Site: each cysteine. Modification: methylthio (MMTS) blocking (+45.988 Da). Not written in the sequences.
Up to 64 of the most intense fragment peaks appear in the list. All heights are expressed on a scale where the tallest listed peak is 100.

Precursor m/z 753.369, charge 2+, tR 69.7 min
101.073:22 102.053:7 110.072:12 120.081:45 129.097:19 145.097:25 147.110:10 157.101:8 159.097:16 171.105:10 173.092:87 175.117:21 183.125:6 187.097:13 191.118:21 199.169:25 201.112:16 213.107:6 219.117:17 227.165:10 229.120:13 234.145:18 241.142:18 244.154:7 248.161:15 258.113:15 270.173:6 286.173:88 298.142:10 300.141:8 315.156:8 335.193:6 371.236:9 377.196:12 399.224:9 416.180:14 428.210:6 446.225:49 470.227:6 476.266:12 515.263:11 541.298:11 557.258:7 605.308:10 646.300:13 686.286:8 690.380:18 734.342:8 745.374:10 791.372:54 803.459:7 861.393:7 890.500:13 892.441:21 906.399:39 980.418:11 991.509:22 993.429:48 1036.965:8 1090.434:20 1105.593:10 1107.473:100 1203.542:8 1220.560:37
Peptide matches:
1. TALINSN(deam)GEEVAMR (firm, 99%)
Mods: deamidation on N7 | Share of listed intensity explained: 47% | Bond coverage: 11 of 13 | Source protein: Lamin-A (LMNA, P13648) | Taxon: Gallus gallus | Neutral mass: 1504.723 Da | Residues whose order the peaks leave open: T1-A2, A12-M13
Fragment annotation:
y10	1107.473
b3	286.173
b2	173.092
y7	791.372
y9	993.429
y8	906.399
y11	1220.560
a2	145.097
y1	175.117
y10-NH3	1090.434
EV internal	229.120
y4	476.266
y3	377.196
y5	605.308
y11-NH3	1203.542
y6	734.342

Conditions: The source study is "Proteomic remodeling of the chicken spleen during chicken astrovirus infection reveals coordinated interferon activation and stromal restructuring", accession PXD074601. The sample derives from Gallus gallus. Sample details: strain: specific-pathogen-free White Leghorn; material: spleen; time: 4 days post-infection. Protein cleavage by trypsin. Data were collected on Q Exactive.